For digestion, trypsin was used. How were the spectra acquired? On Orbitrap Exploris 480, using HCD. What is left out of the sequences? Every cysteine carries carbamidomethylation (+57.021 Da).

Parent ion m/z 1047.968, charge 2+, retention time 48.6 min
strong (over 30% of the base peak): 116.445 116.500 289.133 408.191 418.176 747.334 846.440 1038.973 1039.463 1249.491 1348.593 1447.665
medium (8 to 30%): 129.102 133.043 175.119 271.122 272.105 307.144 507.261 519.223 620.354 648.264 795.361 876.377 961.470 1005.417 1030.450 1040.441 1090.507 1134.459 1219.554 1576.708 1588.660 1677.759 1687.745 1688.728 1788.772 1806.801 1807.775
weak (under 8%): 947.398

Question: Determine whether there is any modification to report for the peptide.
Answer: None to report.

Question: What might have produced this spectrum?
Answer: CKETEVEEEDPELVTCK, probability 0.99

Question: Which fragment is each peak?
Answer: 307.14 [y2]; 408.19 [y3]; 507.26 [y4]; 846.44 [y7]; 961.47 [y8]; 1090.51 [y9]; 1219.55 [y10]; 1348.59 [y11]; 1447.67 [y12]; 1576.71 [y13]; 1677.76 [y14]; 1806.80 [y15]; 289.13 [b2]; 418.18 [b3]; 519.22 [b4]; 648.26 [b5]; 747.33 [b6]; 876.38 [b7]; 1005.42 [b8]; 1134.46 [b9]; 1249.49 [b10]; 1588.66 [b13]; 1687.75 [b14]; 1788.77 [b15]; 129.10 [y1-H2O]; 271.12 [b2-H2O]; 272.11 [b2-NH3]; 133.04 [a1]; 1039.46 [parent-NH3²⁺]

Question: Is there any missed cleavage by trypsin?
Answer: missed=1; after K2.

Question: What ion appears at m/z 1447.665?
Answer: m/z 1447.665 is labelled y12, which refers to the last 12 residues (VEEEDPELVTCK), charge 1+.

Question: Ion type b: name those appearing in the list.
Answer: b2, b3, b4, b5, b6, b7, b8, b9, b10, b13, b14 and b15.

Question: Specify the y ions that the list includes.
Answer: y2, y3, y4, y7, y8, y9, y10, y11, y12, y13, y14 and y15.